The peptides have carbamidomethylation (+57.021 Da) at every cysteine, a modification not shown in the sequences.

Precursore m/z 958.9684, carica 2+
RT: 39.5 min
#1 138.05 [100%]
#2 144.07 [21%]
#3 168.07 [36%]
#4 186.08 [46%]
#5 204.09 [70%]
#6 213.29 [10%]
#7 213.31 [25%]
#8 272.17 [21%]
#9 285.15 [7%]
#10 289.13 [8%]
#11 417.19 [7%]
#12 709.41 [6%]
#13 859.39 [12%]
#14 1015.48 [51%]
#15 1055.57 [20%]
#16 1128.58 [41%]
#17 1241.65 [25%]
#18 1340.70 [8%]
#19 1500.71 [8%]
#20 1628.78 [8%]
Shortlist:
#1 CKQCVIIGVGGEQSEPR (prob. 0.99)
PTMs: only the fixed ones | Molecular formula: C78H133N25O27S2 | Monoisotopic mass: 1915.9244 Da | Precursor mass error: -1.1 ppm | Intensity explained: 34% | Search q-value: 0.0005 | Measured neutral mass: 1915.922 Da
Peak identities: 1015.48 is y10, 1128.58 is y11, 1241.65 is y12, 272.17 is y2, 859.39 is y8, 1340.70 is y13, 289.13 is b2, 1628.78 is y15, 417.19 is b3

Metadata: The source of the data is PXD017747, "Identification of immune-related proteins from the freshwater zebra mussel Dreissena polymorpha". Sample species: Dreissena polymorpha. Enzyme: trypsin. Mass spectrometer used: Q Exactive HF.